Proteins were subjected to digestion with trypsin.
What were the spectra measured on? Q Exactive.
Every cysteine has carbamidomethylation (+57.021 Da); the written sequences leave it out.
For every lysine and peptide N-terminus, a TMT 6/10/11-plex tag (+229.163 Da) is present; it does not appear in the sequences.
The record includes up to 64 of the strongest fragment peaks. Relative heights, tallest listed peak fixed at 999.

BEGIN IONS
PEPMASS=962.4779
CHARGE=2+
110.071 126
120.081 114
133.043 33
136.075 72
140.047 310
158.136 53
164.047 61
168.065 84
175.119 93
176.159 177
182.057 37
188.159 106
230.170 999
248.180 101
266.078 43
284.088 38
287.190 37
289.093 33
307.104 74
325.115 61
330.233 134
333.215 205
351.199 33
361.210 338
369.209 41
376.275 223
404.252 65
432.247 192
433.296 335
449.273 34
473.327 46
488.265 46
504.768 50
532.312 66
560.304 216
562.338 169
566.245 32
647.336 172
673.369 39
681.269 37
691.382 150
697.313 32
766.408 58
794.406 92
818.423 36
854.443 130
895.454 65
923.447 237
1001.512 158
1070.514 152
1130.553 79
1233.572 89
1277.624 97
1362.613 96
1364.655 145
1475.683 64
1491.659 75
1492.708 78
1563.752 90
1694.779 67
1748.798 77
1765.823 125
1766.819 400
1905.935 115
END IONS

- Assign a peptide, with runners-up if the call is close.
    MAQSFEFYEEGK (confident)

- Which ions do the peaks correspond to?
  376.28: y1+ | 433.30: y2+ | 562.34: y3+ | 691.38: y4+ | 854.44: y5+ | 1001.51: y6+ | 1130.55: y7+ | 1277.62: y8+ | 1364.66: y9+ | 1492.71: y10+ | 1563.75: y11+ | 361.21: b1+ | 432.25: b2+ | 560.30: b3+ | 647.34: b4+ | 794.41: b5+ | 923.45: b6+ | 1070.51: b7+ | 1233.57: b8+ | 1362.61: b9+ | 1491.66: b10+ | 673.37: y4-H2O+ | 1475.68: y10-NH3+ | 333.22: a1+ | 404.25: a2+ | 532.31: a3+ | 766.41: a5+ | 895.45: a6+ | 120.08: immonium F | 136.08: immonium Y | 230.17: intact tag

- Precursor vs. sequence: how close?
  The computed m/z is 962.4818; the error is therefore -4.0 ppm.

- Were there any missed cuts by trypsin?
  No, none.

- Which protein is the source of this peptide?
  BTB domain-containing protein (NEMVEDRAFT_v1g161461, A7RQ26), residues 232 to 243.

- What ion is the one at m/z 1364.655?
  m/z: 1364.655 | Ion: y9+ | Description: the last 9 residues (SFEFYEEGK), charge 1+